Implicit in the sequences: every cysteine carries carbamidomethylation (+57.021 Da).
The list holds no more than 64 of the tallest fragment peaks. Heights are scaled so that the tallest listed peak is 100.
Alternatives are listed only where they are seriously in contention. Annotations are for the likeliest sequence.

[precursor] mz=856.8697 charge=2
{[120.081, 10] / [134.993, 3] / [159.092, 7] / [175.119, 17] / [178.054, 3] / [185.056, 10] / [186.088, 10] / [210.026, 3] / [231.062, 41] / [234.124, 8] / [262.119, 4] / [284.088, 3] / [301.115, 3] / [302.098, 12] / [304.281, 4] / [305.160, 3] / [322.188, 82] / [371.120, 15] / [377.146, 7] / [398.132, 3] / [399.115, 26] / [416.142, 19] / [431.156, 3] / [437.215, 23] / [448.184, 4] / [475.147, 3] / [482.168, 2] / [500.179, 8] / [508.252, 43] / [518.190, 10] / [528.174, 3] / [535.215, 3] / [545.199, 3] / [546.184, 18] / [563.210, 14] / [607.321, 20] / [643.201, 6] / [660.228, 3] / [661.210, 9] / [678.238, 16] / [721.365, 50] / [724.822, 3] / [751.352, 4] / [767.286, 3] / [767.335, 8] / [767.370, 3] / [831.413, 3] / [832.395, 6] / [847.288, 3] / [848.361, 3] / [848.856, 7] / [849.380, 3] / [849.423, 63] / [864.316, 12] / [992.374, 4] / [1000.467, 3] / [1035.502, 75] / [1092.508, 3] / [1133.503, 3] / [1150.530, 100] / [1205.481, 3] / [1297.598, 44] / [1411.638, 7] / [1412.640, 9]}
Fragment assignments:
175.119 → y1
322.188 → y2
437.215 → y3
508.252 → y4
607.321 → y5
721.365 → y6
849.423 → y7
1035.502 → y8
1150.530 → y9
1297.598 → y10
1411.638 → y11
231.062 → b2
302.098 → b3
416.142 → b4
563.210 → b5
678.238 → b6
864.316 → b7
992.374 → b8
1205.481 → b10
305.160 → y2-NH3
831.413 → y7-H2O
832.395 → y7-NH3
1133.503 → y9-NH3
284.088 → b3-H2O
398.132 → b4-H2O
399.115 → b4-NH3
545.199 → b5-H2O
546.184 → b5-NH3
660.228 → b6-H2O
661.210 → b6-NH3
847.288 → b7-NH3
535.215 → a5
848.361 → parent-NH3^2
186.088 → internal-AN
234.124 → internal-NF-CO
262.119 → internal-NF
301.115 → internal-DAN
377.146 → internal-NFD
448.184 → internal-DANF
120.081 → immonium F
159.092 → immonium W
1412.640 → y11 iso1
Leading candidate: N[Deamidated]DANFDWQNVADFR, secure, 99%
Modified residues: deamidation on N1; Chemical formula: C75H101N21O26; Cleavages seen: 12 of 13; From protein: Myb/SANT-like DNA-binding domain-containing protein 4 (MSANTD4, Q8NCY6); Location: 119-132; Taxon: Homo sapiens; Observed mass: 1711.725 Da; Stretches of unproven order: N1-D2

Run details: Origin (species): Homo sapiens. enzyme=trypsin. The technique used to fragment the peptides was HCD.